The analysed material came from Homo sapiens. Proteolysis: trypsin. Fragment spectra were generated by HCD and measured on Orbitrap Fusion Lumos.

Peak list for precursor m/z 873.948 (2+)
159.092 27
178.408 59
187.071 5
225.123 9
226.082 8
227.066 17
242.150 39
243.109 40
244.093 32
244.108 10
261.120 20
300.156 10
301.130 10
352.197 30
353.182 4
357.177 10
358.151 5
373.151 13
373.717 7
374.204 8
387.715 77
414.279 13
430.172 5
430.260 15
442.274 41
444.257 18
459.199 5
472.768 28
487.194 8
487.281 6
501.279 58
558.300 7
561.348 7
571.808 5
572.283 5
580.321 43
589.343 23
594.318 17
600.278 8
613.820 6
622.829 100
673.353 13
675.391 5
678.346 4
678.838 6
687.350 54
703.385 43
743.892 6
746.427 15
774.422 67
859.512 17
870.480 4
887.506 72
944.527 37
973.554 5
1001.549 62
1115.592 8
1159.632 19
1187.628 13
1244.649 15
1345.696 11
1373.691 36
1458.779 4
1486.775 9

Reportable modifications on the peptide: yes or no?
Yes, it has a TMTpro tag on the N-terminus.

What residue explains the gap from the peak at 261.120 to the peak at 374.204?
A difference of 113.084 is observed; it matches leucine or isoleucine (L/I), residue mass 113.084.

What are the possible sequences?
{"(+304.21)-HFNALGGWGELQN": "near certain, 99%"}

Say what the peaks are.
[(159.09, "immonium W"), (187.07, "int(GE)"), (242.15, "int(LQ)"), (243.11, "y2-H2O+"), (244.09, "y2-NH3+"), (244.11, "int(GW)"), (261.12, "y2+"), (300.16, "int(GEL)"), (301.13, "int(GGW)"), (357.18, "y3-NH3+"), (358.15, "int(GGWG)"), (373.15, "int(WGE)"), (374.20, "y3+"), (414.28, "a1+"), (430.17, "int(GWGE)"), (442.27, "b1+"), (472.77, "b6++"), (501.28, "b7++"), (561.35, "a2+"), (589.34, "b2+"), (594.32, "b8++"), (613.82, "b9-H2O++"), (622.83, "b9++"), (675.39, "a3+"), (678.35, "b10-H2O++"), (678.84, "b10-NH3++"), (687.35, "b10++"), (703.39, "b3+"), (743.89, "b11++"), (746.43, "a4+"), (774.42, "b4+"), (859.51, "a5+"), (870.48, "b5-NH3+"), (887.51, "b5+"), (944.53, "b6+"), (973.55, "a7+"), (1001.55, "b7+"), (1159.63, "a8+"), (1187.63, "b8+"), (1244.65, "b9+"), (1345.70, "a10+"), (1373.69, "b10+"), (1458.78, "a11+"), (1486.78, "b11+")]

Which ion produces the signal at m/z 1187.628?
You are looking at b8+ at m/z 1187.628, which corresponds to the first 8 residues (HFNALGGW), charge 1+.